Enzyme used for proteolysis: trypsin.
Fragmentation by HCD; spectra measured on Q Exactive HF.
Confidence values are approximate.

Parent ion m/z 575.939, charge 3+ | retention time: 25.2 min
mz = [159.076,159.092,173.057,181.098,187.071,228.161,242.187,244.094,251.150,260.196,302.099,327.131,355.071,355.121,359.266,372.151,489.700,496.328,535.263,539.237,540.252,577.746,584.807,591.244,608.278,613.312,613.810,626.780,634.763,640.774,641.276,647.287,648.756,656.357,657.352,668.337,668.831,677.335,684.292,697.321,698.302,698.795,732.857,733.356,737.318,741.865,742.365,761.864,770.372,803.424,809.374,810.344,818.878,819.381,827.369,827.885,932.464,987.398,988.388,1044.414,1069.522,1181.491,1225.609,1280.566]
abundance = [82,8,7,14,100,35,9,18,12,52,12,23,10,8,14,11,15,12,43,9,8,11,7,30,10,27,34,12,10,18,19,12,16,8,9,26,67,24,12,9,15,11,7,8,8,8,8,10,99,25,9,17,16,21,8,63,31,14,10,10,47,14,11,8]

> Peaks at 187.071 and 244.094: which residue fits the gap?
Gap 57.023: glycine (G), residue mass 57.021.

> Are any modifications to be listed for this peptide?
Yes, this peptide carries carbamidomethylation on C11.

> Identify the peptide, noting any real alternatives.
ADGEQGVHEFC[+57.0215]HVLK
ID confidence: 0.99
Not ruled out: nothing close

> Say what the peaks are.
159.076 a2; 173.057 internal DG; 187.071 b2; 242.187 y2-H2O; 244.094 b3; 260.196 y2; 302.099 internal DGE; 355.121 b4-H2O; 359.266 y3; 372.151 internal GEQG; 496.328 y4; 535.263 y8(2+); 584.807 y9(2+); 613.312 y10(2+); 613.810 y10(2+)+i; 656.357 y5; 668.337 y11-H2O(2+); 668.831 y11-NH3(2+); 677.335 y11(2+); 732.857 y12-H2O(2+); 733.356 y12-NH3(2+); 741.865 y12(2+); 742.365 y12(2+)+i; 761.864 y13-NH3(2+); 770.372 y13(2+); 803.424 y6; 818.878 y14-H2O(2+); 819.381 y14-NH3(2+); 827.885 y14(2+); 932.464 y7; 1069.522 y8; 1225.609 y10